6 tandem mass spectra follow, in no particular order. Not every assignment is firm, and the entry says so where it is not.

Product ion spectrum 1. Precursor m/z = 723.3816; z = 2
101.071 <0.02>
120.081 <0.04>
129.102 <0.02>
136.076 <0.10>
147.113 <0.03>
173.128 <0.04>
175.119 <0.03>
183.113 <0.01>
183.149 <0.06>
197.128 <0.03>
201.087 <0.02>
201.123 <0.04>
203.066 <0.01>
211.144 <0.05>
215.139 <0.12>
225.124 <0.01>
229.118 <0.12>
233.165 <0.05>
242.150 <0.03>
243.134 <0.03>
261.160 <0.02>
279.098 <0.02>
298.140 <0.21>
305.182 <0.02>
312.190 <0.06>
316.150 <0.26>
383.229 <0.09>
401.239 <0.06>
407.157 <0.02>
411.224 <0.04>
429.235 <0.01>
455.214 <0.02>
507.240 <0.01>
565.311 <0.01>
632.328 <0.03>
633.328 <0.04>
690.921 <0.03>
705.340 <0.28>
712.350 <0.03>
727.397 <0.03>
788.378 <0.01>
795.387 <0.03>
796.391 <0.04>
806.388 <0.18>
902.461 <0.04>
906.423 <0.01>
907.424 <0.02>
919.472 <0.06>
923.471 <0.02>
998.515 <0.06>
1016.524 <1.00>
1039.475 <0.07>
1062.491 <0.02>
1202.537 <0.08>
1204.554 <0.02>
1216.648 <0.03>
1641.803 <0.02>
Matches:
1. LDSLPITPTSDGTK as its M+1 isotope 99%
Mods: none
Matched intensity: 73%
Fragment ions: y(1)-H2O+ at 129.102, y(1)+ at 147.113, int LP-CO at 183.149, int IT-H2O at 197.128, a(2)+ at 201.123, int DS at 203.066, int LP at 211.144, int IT at 215.139, b(2)+ at 229.118, b(3)-H2O+ at 298.140, y(3)+ at 305.182, int PIT at 312.190, b(3)+ at 316.150, a(4)+ at 401.239, b(4)-H2O+ at 411.224, b(4)+ at 429.235, y(5)+ at 507.240, y(11)++ at 565.311, y(7)+ at 705.340, y(8)-H2O+ at 788.378, y(8)+ at 806.388, y(9)+ at 919.472, y(10)-H2O+ at 998.515, y(10)+ at 1016.524, y(12)+ at 1216.648

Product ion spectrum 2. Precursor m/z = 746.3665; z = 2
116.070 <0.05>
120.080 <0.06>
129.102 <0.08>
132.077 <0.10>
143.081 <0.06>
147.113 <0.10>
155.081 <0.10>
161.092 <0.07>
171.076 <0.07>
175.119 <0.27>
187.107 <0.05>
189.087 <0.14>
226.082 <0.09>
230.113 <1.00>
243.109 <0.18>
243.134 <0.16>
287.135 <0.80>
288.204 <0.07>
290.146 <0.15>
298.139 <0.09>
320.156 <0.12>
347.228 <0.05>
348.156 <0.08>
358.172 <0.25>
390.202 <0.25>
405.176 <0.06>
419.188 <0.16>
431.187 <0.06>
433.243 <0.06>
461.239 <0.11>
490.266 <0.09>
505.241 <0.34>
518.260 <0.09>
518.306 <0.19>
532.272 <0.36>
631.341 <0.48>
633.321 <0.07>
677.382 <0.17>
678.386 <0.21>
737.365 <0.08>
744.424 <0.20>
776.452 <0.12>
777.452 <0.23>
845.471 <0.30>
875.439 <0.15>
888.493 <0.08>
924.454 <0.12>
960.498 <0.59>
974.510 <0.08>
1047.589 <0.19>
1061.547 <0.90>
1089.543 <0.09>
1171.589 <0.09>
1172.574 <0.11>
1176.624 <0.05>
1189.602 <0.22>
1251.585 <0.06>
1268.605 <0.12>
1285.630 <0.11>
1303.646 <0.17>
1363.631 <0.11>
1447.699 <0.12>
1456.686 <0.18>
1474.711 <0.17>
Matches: no confident match

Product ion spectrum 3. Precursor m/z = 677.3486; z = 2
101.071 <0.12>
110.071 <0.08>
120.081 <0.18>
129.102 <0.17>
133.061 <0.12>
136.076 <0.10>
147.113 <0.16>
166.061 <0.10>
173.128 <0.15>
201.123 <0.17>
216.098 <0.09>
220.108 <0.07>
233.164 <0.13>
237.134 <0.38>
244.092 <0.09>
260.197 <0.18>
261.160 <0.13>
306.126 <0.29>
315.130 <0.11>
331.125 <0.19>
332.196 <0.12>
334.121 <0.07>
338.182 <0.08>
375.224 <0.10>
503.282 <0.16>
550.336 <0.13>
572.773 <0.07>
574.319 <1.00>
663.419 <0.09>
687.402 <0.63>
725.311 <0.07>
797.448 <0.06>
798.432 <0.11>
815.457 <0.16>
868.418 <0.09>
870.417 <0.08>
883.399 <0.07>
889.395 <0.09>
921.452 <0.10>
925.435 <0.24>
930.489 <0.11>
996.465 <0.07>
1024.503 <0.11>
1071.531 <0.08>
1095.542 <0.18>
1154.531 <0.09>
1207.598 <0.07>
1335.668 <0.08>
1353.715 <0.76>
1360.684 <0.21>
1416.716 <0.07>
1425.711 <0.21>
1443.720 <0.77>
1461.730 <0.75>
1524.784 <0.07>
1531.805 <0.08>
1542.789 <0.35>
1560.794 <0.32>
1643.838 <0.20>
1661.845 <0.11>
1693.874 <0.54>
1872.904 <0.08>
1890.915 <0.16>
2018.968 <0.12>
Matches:
1. TALALAM[+15.9949]FGGQEK as its M+1 isotope 40%
2. none of these 60%
Fragment ions: immonium Q at 101.071, immonium F at 120.081, y(1)-H2O+ at 129.102, y(1)+ at 147.113, y(8)+ at 883.399, y(9)+ at 996.465

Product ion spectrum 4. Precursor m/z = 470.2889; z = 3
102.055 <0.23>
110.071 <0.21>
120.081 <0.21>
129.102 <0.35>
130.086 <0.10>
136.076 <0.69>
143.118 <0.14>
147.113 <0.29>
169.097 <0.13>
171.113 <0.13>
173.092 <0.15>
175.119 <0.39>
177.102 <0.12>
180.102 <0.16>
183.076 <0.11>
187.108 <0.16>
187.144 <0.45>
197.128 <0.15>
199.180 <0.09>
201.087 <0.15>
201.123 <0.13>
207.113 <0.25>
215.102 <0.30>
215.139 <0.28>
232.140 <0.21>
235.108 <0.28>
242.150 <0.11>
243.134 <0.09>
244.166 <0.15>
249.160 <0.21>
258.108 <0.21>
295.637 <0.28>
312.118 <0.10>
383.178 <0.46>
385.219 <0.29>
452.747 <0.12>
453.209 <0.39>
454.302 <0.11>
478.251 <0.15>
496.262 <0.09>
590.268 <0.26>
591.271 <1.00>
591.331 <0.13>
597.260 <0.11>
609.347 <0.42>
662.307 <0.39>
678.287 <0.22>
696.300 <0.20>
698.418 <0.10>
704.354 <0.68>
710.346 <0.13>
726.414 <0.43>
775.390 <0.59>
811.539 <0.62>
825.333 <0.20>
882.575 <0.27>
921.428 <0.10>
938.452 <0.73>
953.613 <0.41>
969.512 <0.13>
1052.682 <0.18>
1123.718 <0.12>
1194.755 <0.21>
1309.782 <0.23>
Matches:
1. VDAAVAAPTKPLKK 75%
2. none of these 25%
Fragment ions: y(1)-H2O+ at 129.102, y(1)-NH3+ at 130.086, y(1)+ at 147.113, a(2)+ at 187.108, b(2)+ at 215.102, y(7)+ at 811.539, y(8)+ at 882.575, y(9)+ at 953.613, y(10)+ at 1052.682, y(11)+ at 1123.718, y(12)+ at 1194.755, y(13)+ at 1309.782

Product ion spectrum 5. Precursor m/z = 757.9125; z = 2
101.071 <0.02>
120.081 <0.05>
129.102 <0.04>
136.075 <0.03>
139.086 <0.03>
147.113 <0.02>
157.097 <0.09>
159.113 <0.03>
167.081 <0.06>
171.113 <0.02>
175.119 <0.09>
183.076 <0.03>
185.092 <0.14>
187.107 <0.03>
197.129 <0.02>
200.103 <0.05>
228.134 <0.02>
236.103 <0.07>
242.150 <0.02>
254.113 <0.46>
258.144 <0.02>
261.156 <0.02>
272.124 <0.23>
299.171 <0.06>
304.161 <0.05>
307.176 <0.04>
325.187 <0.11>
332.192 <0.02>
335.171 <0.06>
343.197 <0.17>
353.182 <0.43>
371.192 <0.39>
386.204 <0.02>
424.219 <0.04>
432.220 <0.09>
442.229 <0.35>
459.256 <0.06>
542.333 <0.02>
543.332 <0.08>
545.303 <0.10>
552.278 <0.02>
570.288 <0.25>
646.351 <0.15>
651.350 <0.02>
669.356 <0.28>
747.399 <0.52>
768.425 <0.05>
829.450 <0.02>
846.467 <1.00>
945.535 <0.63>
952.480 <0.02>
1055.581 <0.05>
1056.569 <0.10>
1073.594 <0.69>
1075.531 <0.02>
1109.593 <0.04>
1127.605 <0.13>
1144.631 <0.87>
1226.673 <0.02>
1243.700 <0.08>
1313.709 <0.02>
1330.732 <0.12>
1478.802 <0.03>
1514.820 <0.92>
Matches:
1. [+26.0157]-ASSVAQVVTTLQER 85%
2. none of these 15%
Mods: an acetaldehyde adduct on the N-terminus
Error: +0.3 ppm
Matched intensity: 92%
Fragment ions: immonium Q at 101.071, a(2)+ at 157.097, int SV-CO at 159.113, b(2)-H2O+ at 167.081, int VA at 171.113, y(1)+ at 175.119, b(2)+ at 185.092, int SV at 187.107, int AQ at 200.103, int QV at 228.134, int LQ at 242.150, b(3)-H2O+ at 254.113, int SVA at 258.144, b(3)+ at 272.124, int VAQ at 299.171, y(2)+ at 304.161, a(4)+ at 343.197, b(4)-H2O+ at 353.182, b(4)+ at 371.192, int SVAQ at 386.204, b(5)-H2O+ at 424.219, y(3)+ at 432.220, b(5)+ at 442.229, y(4)+ at 545.303, b(6)-H2O+ at 552.278, b(6)+ at 570.288, y(5)+ at 646.351, b(7)-H2O+ at 651.350, b(7)+ at 669.356, y(6)+ at 747.399, b(8)+ at 768.425, y(7)+ at 846.467, y(8)+ at 945.535, y(9)-H2O+ at 1055.581, y(9)-NH3+ at 1056.569, y(9)+ at 1073.594, y(10)-NH3+ at 1127.605, y(10)+ at 1144.631, y(11)-NH3+ at 1226.673, y(11)+ at 1243.700, y(12)-NH3+ at 1313.709, y(12)+ at 1330.732, precursor+ at 1514.820

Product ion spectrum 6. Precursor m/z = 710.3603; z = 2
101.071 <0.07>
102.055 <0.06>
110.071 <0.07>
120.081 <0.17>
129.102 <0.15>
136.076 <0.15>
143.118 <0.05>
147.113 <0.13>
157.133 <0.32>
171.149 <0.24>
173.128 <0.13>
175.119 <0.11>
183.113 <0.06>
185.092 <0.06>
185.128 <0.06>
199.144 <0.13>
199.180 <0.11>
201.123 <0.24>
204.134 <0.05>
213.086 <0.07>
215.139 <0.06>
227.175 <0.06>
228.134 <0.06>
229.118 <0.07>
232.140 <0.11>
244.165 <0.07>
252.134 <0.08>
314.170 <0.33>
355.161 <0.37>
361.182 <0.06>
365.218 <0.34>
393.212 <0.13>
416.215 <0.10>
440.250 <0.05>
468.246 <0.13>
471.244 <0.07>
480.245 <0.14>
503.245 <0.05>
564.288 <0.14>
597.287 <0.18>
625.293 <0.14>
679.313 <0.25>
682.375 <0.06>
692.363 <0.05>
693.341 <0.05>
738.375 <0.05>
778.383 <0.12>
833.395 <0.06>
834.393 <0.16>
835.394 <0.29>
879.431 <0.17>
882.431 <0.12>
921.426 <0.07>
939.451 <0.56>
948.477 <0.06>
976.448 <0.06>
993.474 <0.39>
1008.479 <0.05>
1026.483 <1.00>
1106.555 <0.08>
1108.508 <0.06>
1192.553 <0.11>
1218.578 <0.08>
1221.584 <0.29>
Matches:
1. VVDINTVDGFQGR 90%
Mods: none
Error: -6.6 ppm
Matched intensity: 29%
Fragment ions: immonium Q at 101.071, immonium F at 120.081, a(2)+ at 171.149, y(1)+ at 175.119, b(2)+ at 199.144, y(2)+ at 232.140, b(3)+ at 314.170, y(5)+ at 564.288, y(6)+ at 679.313, y(7)+ at 778.383, y(8)+ at 879.431, y(9)-NH3+ at 976.448, y(9)+ at 993.474, y(10)+ at 1106.555, y(11)+ at 1221.584

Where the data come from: Species: Nicotiana benthamiana. The peptides come from proteins digested with trypsin. Where isotope peaks gave a fragment's charge, it was converted to its singly charged m/z.